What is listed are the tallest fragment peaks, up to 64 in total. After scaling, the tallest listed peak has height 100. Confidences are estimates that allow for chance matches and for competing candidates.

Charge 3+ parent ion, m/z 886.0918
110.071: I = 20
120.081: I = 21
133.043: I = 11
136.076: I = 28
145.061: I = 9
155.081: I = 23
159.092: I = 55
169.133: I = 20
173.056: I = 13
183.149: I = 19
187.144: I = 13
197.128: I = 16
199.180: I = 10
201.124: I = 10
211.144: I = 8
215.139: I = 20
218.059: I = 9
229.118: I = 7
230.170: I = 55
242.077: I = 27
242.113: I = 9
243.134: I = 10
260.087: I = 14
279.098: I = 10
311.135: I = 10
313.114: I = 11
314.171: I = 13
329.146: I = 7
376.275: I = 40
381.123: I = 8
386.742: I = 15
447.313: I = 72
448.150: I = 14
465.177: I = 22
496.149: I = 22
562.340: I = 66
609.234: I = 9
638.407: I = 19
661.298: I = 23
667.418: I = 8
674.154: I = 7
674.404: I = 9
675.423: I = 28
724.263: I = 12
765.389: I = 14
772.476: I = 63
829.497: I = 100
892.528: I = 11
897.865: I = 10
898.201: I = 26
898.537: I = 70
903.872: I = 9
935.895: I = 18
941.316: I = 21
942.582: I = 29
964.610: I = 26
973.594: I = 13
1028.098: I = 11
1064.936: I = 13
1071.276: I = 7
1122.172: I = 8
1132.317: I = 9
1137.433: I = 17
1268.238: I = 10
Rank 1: C(+57.02)GYDLDGC(+57.02)PVWYDIIGPLDAK(+229.16)
Chance of being right: 0.99
Elemental formula: C117[13C]4H179N26[15N]O36S2; Calculated monoisotopic mass: 2655.2552 Da; Cleavages seen: 14 of 20; Measured neutral mass: 2655.254 Da; Order not shown by the fragments: C1-G2, G7-C8, P9-V10, W11-I14
Ions assigned:
ion	m/z
y1	376.275
y2	447.313
y3	562.340
y4	675.423
y5	772.476
y5²⁺	386.742
y6	829.497
y7	942.582
b2	218.059
b3	381.123
b4	496.149
b5	609.234
b6	724.263
b8	941.316
b10	1137.433
a1	133.043
internal-DG-CO	145.061
internal-GP	155.081
internal-PV-CO	169.133
internal-DG	173.056
internal-PL-CO	183.149
internal-PV	197.128
internal-DL-CO	201.124
internal-PL	211.144
internal-DL	229.118
internal-YD	279.098
internal-WYD	465.177
internal-PVWYD	661.298
immonium Y	136.076
immonium W	159.092
tag ion	230.170

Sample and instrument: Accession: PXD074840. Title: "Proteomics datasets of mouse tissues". Sample species: Mus musculus. Experimental condition: strain: C57BL/6N; sex: male and female mixed in TMT set. Digestion enzyme: trypsin. Spectra were recorded on Orbitrap Exploris 240 using HCD fragmentation.